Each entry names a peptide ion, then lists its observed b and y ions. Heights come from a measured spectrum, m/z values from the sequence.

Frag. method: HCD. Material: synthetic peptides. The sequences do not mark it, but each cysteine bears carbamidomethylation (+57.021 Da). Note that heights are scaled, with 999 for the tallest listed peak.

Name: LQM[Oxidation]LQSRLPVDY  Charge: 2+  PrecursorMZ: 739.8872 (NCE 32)
(242.150 999) [b2]
(1090.589 709) [y9]
(977.505 649) [y8]
(389.185 609) [b3]
(849.446 599) [y7]
(1237.625 539) [y10]
(493.229 470) [y4]
(986.545 420) [b8]
(873.461 370) [b7]
(297.108 330) [y2]
(437.234 240) [b7++]
(182.081 220) [y1]
(762.414 210) [y6]
(493.776 150) [b8++]
(542.303 100) [b9++]
(606.313 100) [y5]
(1182.666 90) [b10]
(502.269 80) [b4]
(649.350 50) [b11++]
(1297.693 50) [b11]
(396.177 30) [y3]
(591.837 30) [b10++]
(630.328 30) [b5]
(683.345 20) [y11++]

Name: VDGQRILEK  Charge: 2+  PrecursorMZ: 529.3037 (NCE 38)
(147.113 999) [y1]
(958.532 859) [y8]
(843.505 699) [y7]
(911.495 380) [b8]
(556.284 370) [b5]
(422.256 300) [y7++]
(276.155 290) [y2]
(782.452 290) [b7]
(215.103 190) [b2]
(389.239 180) [y3]
(479.769 110) [y8++]
(658.425 100) [y5]
(502.324 80) [y4]

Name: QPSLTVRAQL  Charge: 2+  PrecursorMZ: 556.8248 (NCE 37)
(887.531 999) [y8]
(687.415 859) [y6]
(586.367 400) [y5]
(491.277 340) [b9++]
(487.299 230) [y4]
(800.499 190) [y7]
(132.102 160) [y1]
(313.151 100) [b3]
(984.584 80) [y9]
(226.119 40) [b2]
(426.235 40) [b4]

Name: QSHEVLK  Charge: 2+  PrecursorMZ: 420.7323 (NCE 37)
(147.113 999) [y1]
(260.197 357) [y2]
(488.308 178) [y4]
(482.199 161) [b4]
(313.187 143) [y5++]
(359.265 125) [y3]
(353.157 89) [b3]
(625.367 71) [y5]
(712.399 71) [y6]
(581.268 54) [b5]
(356.703 36) [y6++]

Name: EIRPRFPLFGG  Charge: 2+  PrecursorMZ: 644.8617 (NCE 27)
(580.340 999) [y10++]
(890.488 130) [y8]
(280.129 80) [y3]
(399.235 80) [b3]
(490.266 50) [y5]
(607.346 30) [b10++]
(637.334 30) [y6]
(652.389 30) [b5]
(133.061 20) [y2]
(400.232 20) [b6++]
(505.301 20) [b8++]
(523.798 20) [y9++]
(578.835 20) [b9++]
(799.457 10) [b6]

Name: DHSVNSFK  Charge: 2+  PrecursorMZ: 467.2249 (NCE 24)
(681.357 999) [y6]
(253.093 969) [b2]
(409.711 430) [y7++]
(147.113 210) [y1]
(594.325 160) [y5]
(640.269 110) [b6]
(340.125 100) [b3]
(495.256 70) [y4]
(294.181 60) [y2]
(381.213 50) [y3]
(787.337 50) [b7]
(553.237 40) [b5]
(439.194 30) [b4]

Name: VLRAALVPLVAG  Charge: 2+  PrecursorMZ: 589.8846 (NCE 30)
(723.488 999) [b7]
(933.624 839) [b9]
(410.774 769) [b8++]
(467.316 180) [b9++]
(456.282 160) [y5]
(147.076 120) [y2]
(624.419 110) [b6]
(1032.693 110) [b10]
(246.145 100) [y3]
(362.247 100) [b7++]
(516.850 50) [b10++]
(511.335 20) [b5]
(213.160 10) [b2]
(820.540 10) [b8]

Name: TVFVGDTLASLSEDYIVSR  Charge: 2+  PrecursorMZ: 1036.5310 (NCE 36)
(201.123 999) [b2]
(637.367 959) [y5]
(1239.622 839) [y11]
(1168.584 739) [y10]
(968.468 529) [y8]
(348.192 480) [b3]
(1625.802 420) [y15]
(1352.706 310) [y12]
(1081.552 270) [y9]
(175.119 260) [y1]
(1453.753 260) [y13]
(752.394 240) [y6]
(262.151 190) [y2]
(881.436 170) [y7]
(361.219 160) [y3]
(474.303 100) [y4]
(1568.780 100) [y14]
(1724.870 80) [y16]
(447.260 60) [b4]
(720.356 50) [b7]

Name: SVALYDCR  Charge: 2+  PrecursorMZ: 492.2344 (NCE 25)
(797.361 999) [y6]
(613.240 589) [y4]
(187.108 519) [b2]
(258.145 380) [b3]
(726.324 310) [y5]
(335.150 220) [y2]
(450.177 120) [y3]
(371.229 50) [b4]
(399.184 50) [y6++]
(307.124 30) [y4++]
(363.666 30) [y5++]
(175.119 10) [y1]

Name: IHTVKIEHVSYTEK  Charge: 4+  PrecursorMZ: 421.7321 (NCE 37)
(251.150 999) [b2]
(627.298 649) [y5]
(147.113 579) [y1]
(377.203 460) [y3]
(276.155 340) [y2]
(352.198 250) [b3]
(540.266 210) [y4]
(726.367 200) [y6]
(432.217 140) [y7++]
(579.361 120) [b5]
(863.426 110) [y7]
(617.327 80) [y10++]
(479.777 70) [b8++]
(992.468 70) [y8]
(1105.552 50) [y9]
(451.266 30) [b4]
(496.738 20) [y8++]
(529.311 20) [b9++]
(572.827 20) [b10++]
(821.488 20) [b7]

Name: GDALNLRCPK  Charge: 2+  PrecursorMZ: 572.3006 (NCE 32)
(787.424 999) [y6]
(486.276 967) [y8++]
(244.093 644) [b3]
(147.113 483) [y1]
(244.166 451) [y2]
(450.758 322) [y7++]
(673.381 322) [y5]
(560.297 290) [y4]
(173.056 226) [b2]
(543.790 193) [y9++]
(394.216 161) [y6++]
(740.405 161) [b7]
(404.196 129) [y3]
(971.545 97) [y8]
(357.177 64) [b4]

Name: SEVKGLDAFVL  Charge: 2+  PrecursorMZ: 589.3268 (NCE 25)
(947.483 999) [b9]
(800.415 300) [b8]
(231.170 190) [y2]
(474.245 150) [b9++]
(1046.552 130) [b10]
(132.102 80) [y1]
(400.711 50) [b8++]
(523.779 50) [b10++]
(217.082 40) [b2]
(614.351 30) [b6]
(729.378 30) [b7]
(961.572 20) [y9]
(316.150 10) [b3]

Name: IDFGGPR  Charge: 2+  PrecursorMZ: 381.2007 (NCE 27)
(533.283 999) [y5]
(648.310 919) [y6]
(386.215 370) [y4]
(229.118 230) [b2]
(329.193 70) [y3]
(267.145 50) [y5++]
(175.119 20) [y1]
(272.172 20) [y2]